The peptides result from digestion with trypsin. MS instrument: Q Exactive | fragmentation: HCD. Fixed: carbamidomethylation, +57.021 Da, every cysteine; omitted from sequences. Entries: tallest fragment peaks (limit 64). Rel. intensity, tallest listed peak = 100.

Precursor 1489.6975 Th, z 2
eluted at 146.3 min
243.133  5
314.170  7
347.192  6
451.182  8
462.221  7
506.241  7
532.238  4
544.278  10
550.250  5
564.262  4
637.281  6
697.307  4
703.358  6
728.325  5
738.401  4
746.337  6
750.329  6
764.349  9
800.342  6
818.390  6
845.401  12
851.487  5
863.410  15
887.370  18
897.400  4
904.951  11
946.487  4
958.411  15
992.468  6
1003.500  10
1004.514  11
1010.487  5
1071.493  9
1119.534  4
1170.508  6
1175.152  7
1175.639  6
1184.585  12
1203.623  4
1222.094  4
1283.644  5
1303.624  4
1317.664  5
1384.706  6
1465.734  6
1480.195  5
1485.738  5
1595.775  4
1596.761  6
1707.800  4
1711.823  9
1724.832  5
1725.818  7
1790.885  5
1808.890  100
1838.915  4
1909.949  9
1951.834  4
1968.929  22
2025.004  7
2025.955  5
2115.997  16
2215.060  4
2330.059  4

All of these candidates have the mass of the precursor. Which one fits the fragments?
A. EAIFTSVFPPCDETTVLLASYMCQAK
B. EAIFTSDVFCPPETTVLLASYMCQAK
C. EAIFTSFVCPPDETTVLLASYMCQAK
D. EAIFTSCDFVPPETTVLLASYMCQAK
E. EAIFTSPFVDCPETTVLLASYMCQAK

Best fit: B
In terms of matched b and y ions, the counts are 12 for A, 22 for B, 12 for C, 16 for D and 13 for E.

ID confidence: 0.99
Peak assignments: 506.241 -> y4, 637.281 -> y5, 800.342 -> y6, 887.370 -> y7, 958.411 -> y8, 1071.493 -> y9, 1184.585 -> y10, 1283.644 -> y11, 1384.706 -> y12, 1485.738 -> y13, 1711.823 -> y15, 1808.890 -> y16, 904.951 -> y16++, 1968.929 -> y17, 2115.997 -> y18, 2215.060 -> y19, 2330.059 -> y20, 314.170 -> b3, 764.349 -> b7, 863.410 -> b8, 1010.487 -> b9, 1170.508 -> b10, 1596.761 -> y14-H2O, 1790.885 -> y16-H2O, 544.278 -> b5-H2O, 746.337 -> b7-H2O, 845.401 -> b8-H2O, 992.468 -> b9-H2O, 451.182 -> int(FTSD)